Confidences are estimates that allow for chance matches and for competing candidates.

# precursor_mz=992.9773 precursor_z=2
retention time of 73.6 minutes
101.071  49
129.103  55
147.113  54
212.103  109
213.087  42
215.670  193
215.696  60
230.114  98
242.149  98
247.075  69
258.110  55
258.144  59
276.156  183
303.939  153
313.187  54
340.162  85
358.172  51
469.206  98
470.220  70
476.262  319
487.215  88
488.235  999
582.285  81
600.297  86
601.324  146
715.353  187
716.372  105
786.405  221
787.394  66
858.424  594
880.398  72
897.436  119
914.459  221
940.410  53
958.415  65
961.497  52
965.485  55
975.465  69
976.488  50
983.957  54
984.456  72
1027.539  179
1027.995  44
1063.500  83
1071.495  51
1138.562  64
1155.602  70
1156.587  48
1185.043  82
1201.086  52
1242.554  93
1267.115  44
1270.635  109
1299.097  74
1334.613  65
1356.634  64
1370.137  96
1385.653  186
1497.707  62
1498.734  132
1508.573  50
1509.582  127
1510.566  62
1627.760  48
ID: AGTQELDDQIQANLPDEK, 99%
Mods: none; Calculated mass: 1983.9385 Da; Matched intensity: 61%; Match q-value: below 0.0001; Protein match: Calpain-1 catalytic subunit (Capn1, O35350); Protein positions: 518-535; Protein's organism: Mus musculus; Measured neutral mass: 1983.940 Da; Order not shown by the fragments: A1-T3, P15-D16
Marked peaks: 147.11 y1 +K; 276.16 y2 +E; 488.24 y4 +PD; 601.32 y5 +L; 715.35 y6 +N; 786.41 y7 +A; 914.46 y8 +Q; 1027.54 y9 +I; 1155.60 y10 +Q; 1270.64 y11 +D; 1385.65 y12 +D; 1498.73 y13 +L; 1627.76 y14 +E; 230.11 b3 +AGT; 358.17 b4 +Q; 487.22 b5 +E; 600.30 b6 +L; 958.42 b9 +DDQ; 1071.50 b10 +I; 1497.71 b14; 129.10 y1-H2O; 258.14 y2-H2O; 470.22 y4-H2O; 897.44 y8-NH3; 1138.56 y10-NH3; 212.10 b3-H2O; 340.16 b4-H2O; 469.21 b5-H2O; 582.29 b6-H2O; 940.41 b9-H2O; 101.07 a2; 983.96 parent-H2O(2+); 984.46 parent-NH3(2+); 213.09 internal-PD; 242.15 internal-QI; 258.11 internal-QE; 313.19 internal-IQA

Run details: The biological material was derived from Mus musculus. Experimental condition: genotype: wild type; health: healthy. Peptides were produced with trypsin as the protease. These are HCD spectra acquired on Q Exactive HF-X.